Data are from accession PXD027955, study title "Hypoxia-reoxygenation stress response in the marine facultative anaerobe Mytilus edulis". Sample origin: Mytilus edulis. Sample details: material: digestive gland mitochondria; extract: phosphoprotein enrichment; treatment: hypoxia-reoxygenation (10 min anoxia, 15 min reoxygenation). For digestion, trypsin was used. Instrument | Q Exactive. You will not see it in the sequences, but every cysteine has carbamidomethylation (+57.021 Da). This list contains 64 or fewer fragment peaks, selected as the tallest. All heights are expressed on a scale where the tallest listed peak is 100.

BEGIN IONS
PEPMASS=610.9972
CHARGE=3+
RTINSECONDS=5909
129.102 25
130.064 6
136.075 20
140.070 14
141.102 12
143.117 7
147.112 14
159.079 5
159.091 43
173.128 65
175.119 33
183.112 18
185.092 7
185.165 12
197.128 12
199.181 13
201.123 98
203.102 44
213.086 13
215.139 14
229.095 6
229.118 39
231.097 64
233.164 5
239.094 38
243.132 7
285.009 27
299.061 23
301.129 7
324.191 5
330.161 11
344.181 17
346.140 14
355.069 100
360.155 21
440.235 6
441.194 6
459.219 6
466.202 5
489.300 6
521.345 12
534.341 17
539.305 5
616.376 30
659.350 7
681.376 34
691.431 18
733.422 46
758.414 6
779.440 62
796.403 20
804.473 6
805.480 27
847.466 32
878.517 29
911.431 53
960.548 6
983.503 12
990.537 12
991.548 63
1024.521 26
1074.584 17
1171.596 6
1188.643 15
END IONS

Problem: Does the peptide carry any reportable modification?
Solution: No modification to report.

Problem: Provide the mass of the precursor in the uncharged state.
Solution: Result 1829.970 Da; calc: (m/z − 1.00728) × 3.

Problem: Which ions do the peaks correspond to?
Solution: 231.097 (b2) | 733.422 (y6) | 203.102 (a2) | 159.091 (Imm-W) | 847.466 (y7) | 129.102 (y1-H2O) | 360.155 (int(PDF)) | 1074.584 (y9) | 344.181 (b3) | 1188.643 (y10) | 147.112 (y1) | 213.086 (b2-H2O) | 521.345 (y4) | 459.219 (int(PDFV)) | 960.548 (y8)

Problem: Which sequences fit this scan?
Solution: TEIIWNNLNPDFVKK
Probability correct: 99%

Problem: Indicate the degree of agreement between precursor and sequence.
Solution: Theory gives m/z 610.9965; the error is then +1.2 ppm.

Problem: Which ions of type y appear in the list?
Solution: y1, y4, y6, y7, y8, y9 and y10.

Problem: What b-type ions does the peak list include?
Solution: b2 and b3.